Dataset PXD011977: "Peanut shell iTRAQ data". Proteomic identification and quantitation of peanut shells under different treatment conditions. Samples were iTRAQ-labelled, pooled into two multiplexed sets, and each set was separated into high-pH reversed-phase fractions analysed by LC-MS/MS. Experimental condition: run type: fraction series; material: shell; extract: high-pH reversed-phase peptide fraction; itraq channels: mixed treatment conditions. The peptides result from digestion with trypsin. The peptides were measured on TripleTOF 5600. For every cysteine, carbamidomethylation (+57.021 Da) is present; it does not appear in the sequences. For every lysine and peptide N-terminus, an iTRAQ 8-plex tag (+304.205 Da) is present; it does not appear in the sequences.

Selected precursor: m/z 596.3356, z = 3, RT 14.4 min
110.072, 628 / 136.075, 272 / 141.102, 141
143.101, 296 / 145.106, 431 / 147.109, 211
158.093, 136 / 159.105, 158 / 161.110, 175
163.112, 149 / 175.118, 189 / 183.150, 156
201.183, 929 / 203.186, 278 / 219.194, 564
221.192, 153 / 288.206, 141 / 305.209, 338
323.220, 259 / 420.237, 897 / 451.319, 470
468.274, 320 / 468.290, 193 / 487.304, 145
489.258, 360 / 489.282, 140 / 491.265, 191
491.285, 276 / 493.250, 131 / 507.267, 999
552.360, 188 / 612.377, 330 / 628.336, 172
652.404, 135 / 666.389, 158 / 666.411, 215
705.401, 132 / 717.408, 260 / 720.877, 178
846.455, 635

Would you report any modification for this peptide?
Yes (deamidation on N1).

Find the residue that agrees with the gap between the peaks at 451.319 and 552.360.
Subtraction gives 101.041, which matches the residue mass of threonine (T) (101.048).

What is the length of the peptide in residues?
Length: 10 residues.

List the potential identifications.
1. N(+0.98)SPLEFQNTK (confidence 99%)

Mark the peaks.
451.319	y1
552.360	y2
666.411	y3
420.237	b1
507.267	b2
717.408	b4
846.455	b5
489.258	b2-18

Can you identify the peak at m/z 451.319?
Peak m/z 451.319 -> y1: the last residue (K), charge 1+.

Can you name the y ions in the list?
y1, y2 and y3.

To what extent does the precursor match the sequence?
By calculation the m/z is 596.3314, which means an error of +7.1 ppm.